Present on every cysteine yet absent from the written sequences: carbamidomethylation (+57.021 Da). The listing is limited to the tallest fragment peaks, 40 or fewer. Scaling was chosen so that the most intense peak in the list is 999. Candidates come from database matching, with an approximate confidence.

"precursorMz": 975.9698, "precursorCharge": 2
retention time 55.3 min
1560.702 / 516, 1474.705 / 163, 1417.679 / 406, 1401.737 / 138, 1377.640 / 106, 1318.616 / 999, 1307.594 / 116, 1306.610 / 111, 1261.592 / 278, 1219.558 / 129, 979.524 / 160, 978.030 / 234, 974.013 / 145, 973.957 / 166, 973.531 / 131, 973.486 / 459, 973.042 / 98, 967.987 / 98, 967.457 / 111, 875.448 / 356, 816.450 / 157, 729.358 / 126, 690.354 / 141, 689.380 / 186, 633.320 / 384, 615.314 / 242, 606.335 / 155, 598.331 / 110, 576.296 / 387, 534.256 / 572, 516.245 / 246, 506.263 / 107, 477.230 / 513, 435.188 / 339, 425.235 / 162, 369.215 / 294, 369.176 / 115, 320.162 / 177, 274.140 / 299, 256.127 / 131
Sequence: TFADVVGGDDVGEIVN(deam)GGTK
P(correct): 0.75
Observed mass: 1949.925 Da
Fragment annotation:
1560.702 / 516 unassigned, 1474.705 / 163 b15, 1417.679 / 406 y15, 1401.737 / 138 unassigned, 1377.640 / 106 unassigned, 1318.616 / 999 y14, 1307.594 / 116 unassigned, 1306.610 / 111 unassigned, 1261.592 / 278 y13, 1219.558 / 129 unassigned, 979.524 / 160 unassigned, 978.030 / 234 unassigned, 974.013 / 145 unassigned, 973.957 / 166 unassigned, 973.531 / 131 unassigned, 973.486 / 459 unassigned, 973.042 / 98 unassigned, 967.987 / 98 unassigned, 967.457 / 111 prec-NH3++, 875.448 / 356 y9, 816.450 / 157 unassigned, 729.358 / 126 b8-H2O, 690.354 / 141 b7, 689.380 / 186 y7, 633.320 / 384 b6, 615.314 / 242 b6-H2O, 606.335 / 155 unassigned, 598.331 / 110 unassigned, 576.296 / 387 y6, 534.256 / 572 b5, 516.245 / 246 b5-H2O, 506.263 / 107 a5, 477.230 / 513 y5, 435.188 / 339 b4, 425.235 / 162 unassigned, 369.215 / 294 unassigned, 369.176 / 115 unassigned, 320.162 / 177 b3, 274.140 / 299 unassigned, 256.127 / 131 unassigned

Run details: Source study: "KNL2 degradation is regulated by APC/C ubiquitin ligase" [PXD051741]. Sample: Arabidopsis thaliana. Sample conditions: extract: IgG bead affinity purification, in-gel tryptic digest. Proteins were cut into peptides with trypsin. The mass spectrometer used for acquisition was maXis.